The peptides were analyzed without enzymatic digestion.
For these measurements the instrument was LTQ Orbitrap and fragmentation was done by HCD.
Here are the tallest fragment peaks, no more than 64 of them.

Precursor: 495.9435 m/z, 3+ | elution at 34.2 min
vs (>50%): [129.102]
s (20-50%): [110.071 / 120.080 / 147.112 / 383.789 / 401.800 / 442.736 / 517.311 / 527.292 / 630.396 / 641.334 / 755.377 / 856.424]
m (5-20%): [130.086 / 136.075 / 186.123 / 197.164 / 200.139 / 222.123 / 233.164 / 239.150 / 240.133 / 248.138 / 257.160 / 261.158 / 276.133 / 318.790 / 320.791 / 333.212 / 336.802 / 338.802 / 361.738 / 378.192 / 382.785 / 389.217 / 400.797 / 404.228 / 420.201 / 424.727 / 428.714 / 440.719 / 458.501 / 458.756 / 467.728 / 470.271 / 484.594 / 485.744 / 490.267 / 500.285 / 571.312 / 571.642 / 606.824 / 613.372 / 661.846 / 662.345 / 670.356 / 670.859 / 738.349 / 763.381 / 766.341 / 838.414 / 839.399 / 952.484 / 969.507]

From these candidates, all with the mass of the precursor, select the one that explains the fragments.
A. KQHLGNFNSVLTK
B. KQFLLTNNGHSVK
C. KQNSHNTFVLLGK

Final answer: B, KQFLLTNNGHSVK.

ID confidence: 0.99
Fragment assignments:
129.102: y1-H2O
517.311: b4
856.424: y8
755.377: y7
630.396: b5
641.334: y6
527.292: y5
120.080: b2-H2O^2+
110.071: imm H
147.112: y1
969.507: y9
839.399: y8-NH3
233.164: internal FL-CO
500.285: b4-NH3
333.212: y3
738.349: y7-NH3
240.133: b2-NH3
490.267: prec-NH3^3+
261.158: internal FL
389.217: internal QFL
130.086: y1-NH3
404.228: b3
470.271: y4
428.714: y8^2+
662.345: b12-NH3^2+ isotope
239.150: b2-H2O
276.133: internal QF
670.859: b12^2+ isotope
378.192: y7^2+
952.484: y9-NH3
661.846: b12-NH3^2+
248.138: internal QF-CO
670.356: b12^2+
613.372: b5-NH3
420.201: y8-NH3^2+
606.824: y11-NH3^2+
257.160: b2
838.414: y8-H2O